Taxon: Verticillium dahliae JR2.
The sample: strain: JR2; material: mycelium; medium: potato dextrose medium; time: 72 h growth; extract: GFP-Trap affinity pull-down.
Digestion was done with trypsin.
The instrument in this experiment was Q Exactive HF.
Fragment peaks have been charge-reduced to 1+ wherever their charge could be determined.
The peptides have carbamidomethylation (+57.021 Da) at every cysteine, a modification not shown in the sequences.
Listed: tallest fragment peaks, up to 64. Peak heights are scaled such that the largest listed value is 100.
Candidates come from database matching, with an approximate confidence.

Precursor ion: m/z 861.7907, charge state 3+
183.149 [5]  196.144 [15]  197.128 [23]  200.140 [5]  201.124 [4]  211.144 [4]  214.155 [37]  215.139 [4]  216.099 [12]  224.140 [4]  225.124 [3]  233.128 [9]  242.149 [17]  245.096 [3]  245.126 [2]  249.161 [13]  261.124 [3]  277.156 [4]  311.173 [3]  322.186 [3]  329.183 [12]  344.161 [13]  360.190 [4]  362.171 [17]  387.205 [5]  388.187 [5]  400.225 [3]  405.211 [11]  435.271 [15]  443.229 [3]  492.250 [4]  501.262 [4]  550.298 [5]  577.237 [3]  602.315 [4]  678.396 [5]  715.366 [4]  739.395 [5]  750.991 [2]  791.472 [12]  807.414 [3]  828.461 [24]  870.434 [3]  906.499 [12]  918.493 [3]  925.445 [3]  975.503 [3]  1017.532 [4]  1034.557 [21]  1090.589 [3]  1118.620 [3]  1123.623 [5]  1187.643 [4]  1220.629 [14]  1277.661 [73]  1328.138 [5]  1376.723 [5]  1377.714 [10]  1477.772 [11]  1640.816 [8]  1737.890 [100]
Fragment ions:
internal-LP-CO: 183.149
internal-IT-H2O: 197.128
internal-TV: 201.124
internal-LP: 211.144
a_2: 214.155
internal-IT: 215.139
internal-TN: 216.099
b_2-H2O: 224.140
b_2-NH3: 225.124
internal-PY-CO: 233.128
b_2: 242.149
internal-PY: 261.124
y_2: 322.186
internal-ITN: 329.183
internal-PYT-H2O: 344.161
internal-PYT: 362.171
b_3-H2O: 387.205
b_3-NH3: 388.187
b_3: 405.211
y_3: 435.271
b_4-NH3: 501.262
y_4: 550.298
b_5-NH3: 602.315
y_5: 678.396
b_6-H2O: 715.366
y_12(2+): 739.395
y_6: 791.472
b_7-H2O: 828.461
y_7: 906.499
b_17(2+): 1017.532
y_8: 1034.557
y_9: 1220.629
y_10: 1277.661
y_11: 1376.723
y_12: 1477.772
y_13: 1640.816
y_14: 1737.890
Peptide matches:
1. QIYITNLPYTVGWQDLKDLFR - 99%
Modifications: none
Matched intensity: 82%
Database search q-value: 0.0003
Neutral mass: 2582.350 Da
Order not fixed by the main ion series: Q1-I2, I4-L7, F20-R21